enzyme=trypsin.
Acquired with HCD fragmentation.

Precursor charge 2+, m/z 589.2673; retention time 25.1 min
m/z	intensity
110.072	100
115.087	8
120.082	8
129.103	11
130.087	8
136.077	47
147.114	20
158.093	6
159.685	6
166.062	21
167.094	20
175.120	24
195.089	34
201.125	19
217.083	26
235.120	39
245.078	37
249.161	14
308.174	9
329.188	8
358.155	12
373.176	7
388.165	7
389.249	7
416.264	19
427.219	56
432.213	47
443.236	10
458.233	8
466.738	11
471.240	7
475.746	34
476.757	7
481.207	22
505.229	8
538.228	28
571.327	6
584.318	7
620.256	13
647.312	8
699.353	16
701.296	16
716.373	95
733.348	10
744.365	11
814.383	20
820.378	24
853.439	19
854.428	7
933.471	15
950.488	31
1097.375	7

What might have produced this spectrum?
DELSLDDQDK (prob. 99%)

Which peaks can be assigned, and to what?
mz,ion
129.10,y1-H2O+
130.09,y1-NH3+
147.11,y1+
217.08,a2+
245.08,b2+
373.18,y3-NH3+
458.23,y8-H2O++
505.23,y4+
620.26,y5+
733.35,y6+
820.38,y7+
933.47,y8+

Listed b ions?
b2.

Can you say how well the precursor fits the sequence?
Calculated m/z 589.2646 implies an error of +4.6 ppm.

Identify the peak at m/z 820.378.
The peak at m/z 820.378 is y7+: the last 7 residues (SLDDQDK), charge 1+.

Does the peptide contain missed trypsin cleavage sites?
None were missed.